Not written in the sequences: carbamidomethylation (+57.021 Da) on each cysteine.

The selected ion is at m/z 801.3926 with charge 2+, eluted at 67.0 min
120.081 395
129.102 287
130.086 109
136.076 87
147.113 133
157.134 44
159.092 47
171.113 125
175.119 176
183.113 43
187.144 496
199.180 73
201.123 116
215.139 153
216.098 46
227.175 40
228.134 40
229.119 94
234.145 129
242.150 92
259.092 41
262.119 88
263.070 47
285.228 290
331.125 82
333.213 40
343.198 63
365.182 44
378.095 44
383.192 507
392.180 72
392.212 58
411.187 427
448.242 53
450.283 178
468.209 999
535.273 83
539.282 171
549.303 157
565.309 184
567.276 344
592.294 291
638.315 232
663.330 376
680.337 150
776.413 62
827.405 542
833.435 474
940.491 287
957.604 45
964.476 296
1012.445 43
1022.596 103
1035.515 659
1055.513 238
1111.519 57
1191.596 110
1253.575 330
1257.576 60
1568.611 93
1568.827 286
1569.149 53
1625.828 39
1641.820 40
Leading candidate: (-17.03)-QADIGVAMGIAGSDVSK, 99%
Bond coverage: 13 of 16; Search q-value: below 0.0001; Observed mass: 1600.771 Da; Residues whose order the peaks leave open: Q1-I4
Peak identities: b5 (468.209) | y11 (1035.515) | a4 (383.192) | y9 (833.435) | b4 (411.187) | y7 (663.330) | b6 (567.276) | y10 (964.476) | y6 (592.294) | y1-18 (129.102) | b7 (638.315) | a6 (539.282) | y1 (147.113) | y2 (234.145) | int. IG (171.113) | int. DI-28 (201.123) | y13 (1191.596) | y1-17 (130.086) | int. DI (229.119) | int. GIA (242.150) | y5 (535.273) | int. AGSD (331.125) | y8 (776.413) | y4 (448.242) | int. AGS (216.098) | int. GVA (228.134) | y3 (333.213)

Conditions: The analysed material came from Schistosoma mansoni. Conditions of this sample: material: esophageal fragment; time: adult, 45 days after mouse infection. The proteins were cleaved with trypsin.